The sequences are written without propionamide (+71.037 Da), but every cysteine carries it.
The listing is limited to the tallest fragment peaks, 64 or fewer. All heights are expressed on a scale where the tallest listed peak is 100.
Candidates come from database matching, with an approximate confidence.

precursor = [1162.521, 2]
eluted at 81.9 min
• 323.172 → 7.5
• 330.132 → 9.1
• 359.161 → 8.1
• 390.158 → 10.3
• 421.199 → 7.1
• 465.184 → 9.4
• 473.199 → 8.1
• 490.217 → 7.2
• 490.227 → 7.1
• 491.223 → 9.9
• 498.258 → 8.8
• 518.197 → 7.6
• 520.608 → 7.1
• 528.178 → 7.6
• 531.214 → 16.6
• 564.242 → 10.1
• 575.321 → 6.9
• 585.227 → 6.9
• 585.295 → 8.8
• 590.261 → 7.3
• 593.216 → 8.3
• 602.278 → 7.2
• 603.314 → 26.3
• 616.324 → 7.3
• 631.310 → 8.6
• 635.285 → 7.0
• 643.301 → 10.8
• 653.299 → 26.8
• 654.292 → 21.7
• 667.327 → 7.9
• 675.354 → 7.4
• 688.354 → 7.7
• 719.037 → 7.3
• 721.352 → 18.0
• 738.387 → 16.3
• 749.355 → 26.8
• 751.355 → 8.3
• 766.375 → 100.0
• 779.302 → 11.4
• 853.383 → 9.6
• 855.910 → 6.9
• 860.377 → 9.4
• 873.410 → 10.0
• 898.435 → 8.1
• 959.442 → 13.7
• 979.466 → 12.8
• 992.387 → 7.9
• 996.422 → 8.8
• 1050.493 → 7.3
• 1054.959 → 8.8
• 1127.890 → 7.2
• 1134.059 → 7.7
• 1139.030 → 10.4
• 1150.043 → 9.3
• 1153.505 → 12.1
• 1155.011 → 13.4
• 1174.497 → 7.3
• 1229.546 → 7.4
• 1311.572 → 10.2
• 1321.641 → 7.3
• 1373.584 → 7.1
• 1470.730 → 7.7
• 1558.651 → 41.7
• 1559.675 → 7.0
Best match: FNLDLYPDATEGDLYTDM(ox)SK (0.90)
PTMs: oxidation on M18 | Elemental formula: C102H150N22O38S | Calculated mass: 2323.0202 Da | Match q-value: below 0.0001 | Species: Homo sapiens | Precursor neutral mass: 2323.027 Da | Order taken from the database: F1-D4, P7-T10, E11-D13, L14-K20
Peak labels:
  473.20 b4-NH3
  490.23 b4
  575.32 a5
  585.30 b5-H2O
  603.31 b5
  738.39 a6
  749.36 b6-NH3
  766.38 b6
  873.41 y7
  1153.51 precursor-H2O++
  1174.50 y10
  1558.65 y14

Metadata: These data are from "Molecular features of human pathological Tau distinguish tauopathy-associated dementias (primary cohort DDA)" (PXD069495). The sample analysed here came from Homo sapiens. Recorded for this sample: material: cerebral cortex; clinical group: Alzheimer disease; extract: sarkosyl-insoluble fraction. Digestion enzyme: trypsin. Recorded on timsTOF Pro.